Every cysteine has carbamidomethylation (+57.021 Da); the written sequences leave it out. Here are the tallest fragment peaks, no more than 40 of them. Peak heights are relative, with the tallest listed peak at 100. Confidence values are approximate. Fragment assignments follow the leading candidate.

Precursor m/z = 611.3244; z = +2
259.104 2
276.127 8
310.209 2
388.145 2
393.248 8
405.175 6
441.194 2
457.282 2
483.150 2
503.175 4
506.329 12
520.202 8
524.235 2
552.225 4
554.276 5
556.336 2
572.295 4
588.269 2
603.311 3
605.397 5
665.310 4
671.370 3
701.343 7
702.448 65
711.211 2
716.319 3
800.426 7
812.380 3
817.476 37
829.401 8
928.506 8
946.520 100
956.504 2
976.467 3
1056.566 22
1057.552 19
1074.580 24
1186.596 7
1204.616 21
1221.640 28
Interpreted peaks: 393.248 [y_3 +FVK] | 506.329 [y_4 +L] | 605.397 [y_5 +V] | 702.448 [y_6 +P] | 817.476 [y_7 +D] | 946.520 [y_8 +E] | 1074.580 [y_9 +Q] | 276.127 [b_2 +FQ] | 405.175 [b_3 +E] | 520.202 [b_4 +D] | 716.319 [b_6 +PV] | 829.401 [b_7 +L] | 976.467 [b_8 +F] | 928.506 [y_8-H2O] | 1056.566 [y_9-H2O] | 1057.552 [y_9-NH3] | 259.104 [b_2-NH3] | 388.145 [b_3-NH3] | 503.175 [b_4-NH3] | 812.380 [b_7-NH3] | 1221.640 [precursor] | 310.209 [int. PVL] | 441.194 [int. EDPV]
Best match: FQEDPVLFVK
P(correct): 99%
Competing matches: none
PTMs: none; Calculated mass: 1220.6441 Da; Intensity explained: 83%; Cleavages seen: 8 of 9; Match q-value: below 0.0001; Species: Periconia digitata; Neutral mass: 1220.634 Da; Residues whose order the peaks leave open: V9-K10

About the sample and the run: The material is from Periconia digitata. Sample conditions: strain: Y3 (CNCM I-4278); material: mycelium. For digestion, trypsin was used. The mass spectrometer was timsTOF Pro.